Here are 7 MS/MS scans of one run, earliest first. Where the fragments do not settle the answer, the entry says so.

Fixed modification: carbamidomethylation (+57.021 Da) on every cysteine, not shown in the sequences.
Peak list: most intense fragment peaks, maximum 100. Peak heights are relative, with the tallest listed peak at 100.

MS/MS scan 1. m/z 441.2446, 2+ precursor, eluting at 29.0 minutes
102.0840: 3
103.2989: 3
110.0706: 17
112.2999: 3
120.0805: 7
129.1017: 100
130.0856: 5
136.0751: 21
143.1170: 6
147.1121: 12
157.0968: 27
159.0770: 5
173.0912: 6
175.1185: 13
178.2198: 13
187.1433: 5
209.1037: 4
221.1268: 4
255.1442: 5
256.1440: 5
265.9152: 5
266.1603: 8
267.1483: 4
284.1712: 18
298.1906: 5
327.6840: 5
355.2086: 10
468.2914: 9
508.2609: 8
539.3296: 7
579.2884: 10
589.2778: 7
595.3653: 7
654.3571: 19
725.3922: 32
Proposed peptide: GVEGAIHAK
ID confidence: good, 90%
Not ruled out: GVEGAIAHK [speculative, 5%]
Monoisotopic mass: 880.4767 Da
Precursor mass error: -2.3 ppm
Matched intensity: 53%
Protein: TBC domain-containing protein kinase-like protein (TBCK, Q8TEA7)
Species: Homo sapiens
Ions assigned (best match):
m/z 110.0706: H immonium
m/z 129.1017: a2
m/z 130.0856: y1-NH3
m/z 147.1121: y1
m/z 157.0968: b2
m/z 209.1037: int(HA)
m/z 355.2086: y3
m/z 468.2914: y4
m/z 539.3296: y5
m/z 725.3922: y7

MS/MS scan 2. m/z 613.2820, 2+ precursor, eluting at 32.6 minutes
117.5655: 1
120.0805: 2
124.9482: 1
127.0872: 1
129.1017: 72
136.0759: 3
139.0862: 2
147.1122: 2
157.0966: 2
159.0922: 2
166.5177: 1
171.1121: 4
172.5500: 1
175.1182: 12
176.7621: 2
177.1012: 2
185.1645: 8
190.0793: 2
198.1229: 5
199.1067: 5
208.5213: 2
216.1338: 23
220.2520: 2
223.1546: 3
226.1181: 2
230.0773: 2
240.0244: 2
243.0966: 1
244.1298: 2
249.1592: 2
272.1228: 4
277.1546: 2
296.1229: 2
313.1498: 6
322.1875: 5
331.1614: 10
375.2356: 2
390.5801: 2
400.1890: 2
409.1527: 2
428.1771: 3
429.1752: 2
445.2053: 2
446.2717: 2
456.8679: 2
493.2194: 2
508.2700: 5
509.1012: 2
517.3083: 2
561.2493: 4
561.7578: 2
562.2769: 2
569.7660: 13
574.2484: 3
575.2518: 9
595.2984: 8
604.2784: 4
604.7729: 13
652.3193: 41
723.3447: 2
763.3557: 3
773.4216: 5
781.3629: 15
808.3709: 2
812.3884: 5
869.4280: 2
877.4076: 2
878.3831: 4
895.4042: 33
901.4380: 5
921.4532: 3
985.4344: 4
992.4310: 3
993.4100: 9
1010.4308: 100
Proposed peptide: SKDNEGSWFR
ID confidence: firm, 99%
Monoisotopic mass: 1224.5523 Da
Precursor mass error: -2.4 ppm
Matched intensity: 65%
Protein: Protein NipSnap homolog 1 (NIPSNAP1, Q9BPW8)
Species: Homo sapiens
Ions assigned:
m/z 120.0805: F immonium
m/z 159.0922: W immonium
m/z 175.1182: y1
m/z 198.1229: b2-H2O
m/z 199.1067: b2-NH3
m/z 216.1338: b2
m/z 230.0773: int(DN)
m/z 244.1298: int(KD)
m/z 313.1498: b3-H2O
m/z 322.1875: y2
m/z 331.1614: b3
m/z 428.1771: b4-NH3
m/z 445.2053: b4
m/z 508.2700: y3
m/z 561.2493: y9-NH3++
m/z 569.7660: y9++
m/z 574.2484: b5
m/z 595.2984: y4
m/z 604.2784: parent-H2O++
m/z 604.7729: parent-NH3++
m/z 652.3193: y5
m/z 763.3557: y6-H2O
m/z 781.3629: y6
m/z 878.3831: y7-NH3
m/z 895.4042: y7
m/z 992.4310: y8-H2O
m/z 993.4100: y8-NH3
m/z 1010.4308: y8

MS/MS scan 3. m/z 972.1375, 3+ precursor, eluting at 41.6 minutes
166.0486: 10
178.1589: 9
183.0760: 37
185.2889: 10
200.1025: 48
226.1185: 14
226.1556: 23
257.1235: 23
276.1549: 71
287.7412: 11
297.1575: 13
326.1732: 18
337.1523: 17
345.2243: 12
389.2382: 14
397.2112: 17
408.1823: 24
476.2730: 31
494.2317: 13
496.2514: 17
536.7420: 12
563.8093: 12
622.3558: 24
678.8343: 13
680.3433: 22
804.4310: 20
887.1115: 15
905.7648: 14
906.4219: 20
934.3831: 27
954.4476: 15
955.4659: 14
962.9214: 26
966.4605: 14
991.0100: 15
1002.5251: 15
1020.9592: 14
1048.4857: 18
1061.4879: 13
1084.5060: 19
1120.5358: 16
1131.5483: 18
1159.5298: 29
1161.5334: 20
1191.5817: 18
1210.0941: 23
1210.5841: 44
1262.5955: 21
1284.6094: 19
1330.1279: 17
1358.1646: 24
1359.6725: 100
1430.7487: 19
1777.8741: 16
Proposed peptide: AQGPAASAEEPKPVEAPAANSDQTVTVKE, carrying a sodium ion in place of a proton (+21.982 Da) at an undetermined site
ID confidence: tentative, 40%
Ions assigned:
m/z 183.0760: b2-NH3
m/z 200.1025: b2
m/z 226.1185: int(GPA)
m/z 226.1556: int(PK)
m/z 257.1235: b3
m/z 276.1549: y2
m/z 297.1575: int(GPAA)
m/z 337.1523: b4-NH3
m/z 408.1823: b5-NH3
m/z 476.2730: y4
m/z 496.2514: b6
m/z 622.3558: int(PKPVEA)
m/z 680.3433: y13++
m/z 804.4310: y7
m/z 934.3831: b10
m/z 966.4605: parent-NH3+++
m/z 991.0100: y19++
m/z 1120.5358: y10
m/z 1159.5298: b12
m/z 1161.5334: b24-H2O++
m/z 1191.5817: y11
m/z 1210.0941: y23++
m/z 1358.1646: y27++
m/z 1359.6725: y13

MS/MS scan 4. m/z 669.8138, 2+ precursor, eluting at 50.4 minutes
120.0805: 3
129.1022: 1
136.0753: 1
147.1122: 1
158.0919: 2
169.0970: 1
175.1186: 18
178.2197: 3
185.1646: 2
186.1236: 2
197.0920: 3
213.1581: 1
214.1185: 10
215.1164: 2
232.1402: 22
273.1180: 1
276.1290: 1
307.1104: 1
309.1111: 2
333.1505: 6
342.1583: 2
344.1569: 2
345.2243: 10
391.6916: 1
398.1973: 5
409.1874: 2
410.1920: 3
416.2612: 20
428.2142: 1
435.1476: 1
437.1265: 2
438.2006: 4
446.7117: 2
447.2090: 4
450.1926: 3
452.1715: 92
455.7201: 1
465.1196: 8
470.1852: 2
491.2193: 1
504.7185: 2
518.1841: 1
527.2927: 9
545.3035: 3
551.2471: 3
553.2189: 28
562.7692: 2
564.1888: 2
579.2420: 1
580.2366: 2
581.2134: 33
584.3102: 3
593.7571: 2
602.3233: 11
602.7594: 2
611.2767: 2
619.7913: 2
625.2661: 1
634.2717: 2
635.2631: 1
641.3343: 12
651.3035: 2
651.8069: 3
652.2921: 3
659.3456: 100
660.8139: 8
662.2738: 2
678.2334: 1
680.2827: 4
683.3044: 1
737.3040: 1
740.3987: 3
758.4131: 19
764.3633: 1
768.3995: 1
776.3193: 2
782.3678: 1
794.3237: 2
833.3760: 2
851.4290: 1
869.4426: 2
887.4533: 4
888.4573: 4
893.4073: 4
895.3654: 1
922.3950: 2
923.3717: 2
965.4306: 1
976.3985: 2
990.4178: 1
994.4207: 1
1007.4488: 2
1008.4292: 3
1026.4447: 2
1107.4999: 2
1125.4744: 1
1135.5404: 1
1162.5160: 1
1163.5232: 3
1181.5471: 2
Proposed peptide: VNVDEVGGEALGR and an aluminium ion in place of three protons (+23.958 Da), position not fixed by the fragments
ID confidence: good, 90%
Protein: Hemoglobin subunit beta (HBB, P68871)
Species: Homo sapiens
Ions assigned:
m/z 158.0919: y1-NH3
m/z 175.1186: y1
m/z 186.1236: a2
m/z 197.0920: b2-NH3
m/z 214.1185: b2
m/z 215.1164: y2-NH3
m/z 232.1402: y2
m/z 345.2243: y3
m/z 416.2612: y4
m/z 435.1476: b4-NH3
m/z 452.1715: b4
m/z 504.7185: y10-H2O++
m/z 527.2927: y5-H2O
m/z 545.3035: y5
m/z 553.2189: a5
m/z 564.1888: b5-NH3
m/z 581.2134: b5
m/z 584.3102: y6-H2O
m/z 602.3233: y6
m/z 611.2767: y12-H2O++
m/z 641.3343: y7-H2O
m/z 652.2921: a6
m/z 659.3456: y7
m/z 660.8139: parent-H2O++
m/z 662.2738: b6-H2O
m/z 680.2827: b6
m/z 737.3040: b7
m/z 740.3987: y8-H2O
m/z 758.4131: y8
m/z 776.3193: b8-H2O
m/z 794.3237: b8
m/z 869.4426: y9-H2O
m/z 887.4533: y9
m/z 888.4573: y9 iso1
m/z 923.3717: b9
m/z 976.3985: b10-H2O
m/z 1008.4292: y10-H2O
m/z 1026.4447: y10

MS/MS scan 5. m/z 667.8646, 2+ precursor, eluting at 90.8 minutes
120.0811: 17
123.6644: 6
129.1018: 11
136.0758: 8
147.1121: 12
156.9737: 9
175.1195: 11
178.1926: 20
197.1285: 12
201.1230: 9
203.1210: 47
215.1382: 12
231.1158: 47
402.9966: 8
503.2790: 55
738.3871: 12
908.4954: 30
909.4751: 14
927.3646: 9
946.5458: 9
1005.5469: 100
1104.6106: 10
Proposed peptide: MVVPGLD[-18.0106]GAQIPR
ID confidence: speculative, 35%
Ions assigned:
m/z 175.1195: y1
m/z 197.1285: int(VP)
m/z 203.1210: a2
m/z 231.1158: b2
m/z 503.2790: y10++
m/z 738.3871: y7
m/z 908.4954: y9
m/z 1005.5469: y10
m/z 1104.6106: y11

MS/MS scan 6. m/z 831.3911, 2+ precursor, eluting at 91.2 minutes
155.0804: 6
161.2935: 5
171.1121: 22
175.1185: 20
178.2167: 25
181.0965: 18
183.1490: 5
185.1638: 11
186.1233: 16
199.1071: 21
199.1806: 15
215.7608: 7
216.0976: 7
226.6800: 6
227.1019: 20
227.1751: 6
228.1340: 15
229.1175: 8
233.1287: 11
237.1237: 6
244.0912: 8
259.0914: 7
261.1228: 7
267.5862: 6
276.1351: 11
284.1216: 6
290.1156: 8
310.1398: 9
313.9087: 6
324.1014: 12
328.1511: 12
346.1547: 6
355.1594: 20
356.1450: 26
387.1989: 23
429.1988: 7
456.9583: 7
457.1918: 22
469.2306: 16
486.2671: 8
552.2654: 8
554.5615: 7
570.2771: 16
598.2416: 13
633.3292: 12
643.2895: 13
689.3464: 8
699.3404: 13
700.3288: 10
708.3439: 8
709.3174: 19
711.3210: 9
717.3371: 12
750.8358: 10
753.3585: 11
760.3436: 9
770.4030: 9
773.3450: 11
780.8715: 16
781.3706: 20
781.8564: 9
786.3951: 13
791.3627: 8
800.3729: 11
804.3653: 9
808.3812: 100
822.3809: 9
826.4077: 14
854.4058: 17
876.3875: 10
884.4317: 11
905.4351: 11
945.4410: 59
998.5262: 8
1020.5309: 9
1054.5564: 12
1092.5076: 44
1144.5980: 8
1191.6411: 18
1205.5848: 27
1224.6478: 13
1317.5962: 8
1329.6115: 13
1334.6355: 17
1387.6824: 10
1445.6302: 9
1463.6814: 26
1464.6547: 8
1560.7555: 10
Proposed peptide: TPEELFHPLGADSQV, carrying a sodium ion in place of a proton (+21.982 Da) at an undetermined site
ID confidence: good, 90%
Protein: Solute carrier family 2, facilitated glucose transporter member 1 (SLC2A1, P11166)
Species: Homo sapiens
Ions assigned:
m/z 171.1121: a2
m/z 181.0965: b2-H2O
m/z 199.1071: b2
m/z 216.0976: int(SQ)
m/z 227.1019: int(PE)
m/z 228.1340: y2-H2O
m/z 229.1175: y2-NH3
m/z 259.0914: int(EE)
m/z 310.1398: b3-H2O
m/z 328.1511: b3
m/z 356.1450: int(PEE)
m/z 429.1988: a4
m/z 457.1918: b4
m/z 469.2306: int(PEEL)
m/z 552.2654: b5-H2O
m/z 570.2771: b5
m/z 598.2416: y6
m/z 689.3464: a6
m/z 699.3404: b6-H2O
m/z 711.3210: y7
m/z 717.3371: b6
m/z 753.3585: int(PEELFH)
m/z 780.8715: y14++
m/z 781.3706: y14++ iso1
m/z 791.3627: y8-NH3
m/z 808.3812: y8
m/z 822.3809: parent-H2O++
m/z 826.4077: a7
m/z 854.4058: b7
m/z 945.4410: y9
m/z 1092.5076: y10
m/z 1205.5848: y11
m/z 1317.5962: y12-NH3
m/z 1329.6115: b12
m/z 1334.6355: y12
m/z 1463.6814: y13

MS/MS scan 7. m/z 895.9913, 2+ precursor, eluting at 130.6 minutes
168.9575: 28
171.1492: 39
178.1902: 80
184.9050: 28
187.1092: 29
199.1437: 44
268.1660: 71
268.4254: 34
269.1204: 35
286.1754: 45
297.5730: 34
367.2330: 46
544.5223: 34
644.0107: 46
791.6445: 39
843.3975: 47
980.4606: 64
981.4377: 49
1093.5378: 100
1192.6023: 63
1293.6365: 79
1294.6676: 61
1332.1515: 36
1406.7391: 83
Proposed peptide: VVSVLTVLHQDWLN[-17.0265]GK
ID confidence: tentative, 40%
Not ruled out: VVSVLTVLHQ[-17.0265]DWLNGK [speculative, 25%]
Ions assigned (best match):
m/z 171.1492: a2
m/z 187.1092: y2-NH3
m/z 199.1437: b2
m/z 268.1660: b3-H2O
m/z 286.1754: b3
m/z 367.2330: b4-H2O
m/z 843.3975: y7
m/z 980.4606: y8
m/z 1093.5378: y9
m/z 1192.6023: y10
m/z 1406.7391: y12

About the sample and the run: Source species: Homo sapiens. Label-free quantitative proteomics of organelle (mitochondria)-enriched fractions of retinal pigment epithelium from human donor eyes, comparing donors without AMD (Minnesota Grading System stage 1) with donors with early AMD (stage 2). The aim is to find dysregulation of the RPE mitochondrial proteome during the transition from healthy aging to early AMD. Experimental condition: material: retinal pigment epithelium, organelle-enriched fraction; clinical group: no AMD (Minnesota Grading System stage 1). Peptides were produced with trypsin as the protease. Acquired on Orbitrap Fusion Lumos.